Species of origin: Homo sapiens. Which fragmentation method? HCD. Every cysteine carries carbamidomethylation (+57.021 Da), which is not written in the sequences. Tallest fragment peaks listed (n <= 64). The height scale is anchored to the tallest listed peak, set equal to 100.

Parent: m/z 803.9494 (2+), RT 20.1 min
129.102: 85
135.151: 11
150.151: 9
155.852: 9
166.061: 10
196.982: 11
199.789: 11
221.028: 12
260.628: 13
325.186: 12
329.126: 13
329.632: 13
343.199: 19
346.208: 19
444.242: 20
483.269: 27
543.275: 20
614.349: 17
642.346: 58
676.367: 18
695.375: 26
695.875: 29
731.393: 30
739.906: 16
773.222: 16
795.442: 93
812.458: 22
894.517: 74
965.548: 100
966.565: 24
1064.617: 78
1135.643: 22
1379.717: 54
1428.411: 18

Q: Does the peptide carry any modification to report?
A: No modifications to list.

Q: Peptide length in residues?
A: Its length is 15 residues.

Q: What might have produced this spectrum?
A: KVDEAVAVLQAHQAK (secure)

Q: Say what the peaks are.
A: y3 346.208, y4 483.269, y7 795.442, y8 894.517, y9 965.548, y10 1064.617, y11 1135.643, y13 1379.717, y14++ 739.906, b3 343.199, b5 543.275, b6 642.346, b8 812.458, b13++ 695.375, y1-H2O 129.102, y14-NH3++ 731.393, b3-H2O 325.186, a6 614.349, b13++ M+1 695.875

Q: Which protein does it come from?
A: Polyadenylate-binding protein 1 (PABPC1, P11940), residues 606 to 620 (other genes whose proteins hold it: 1).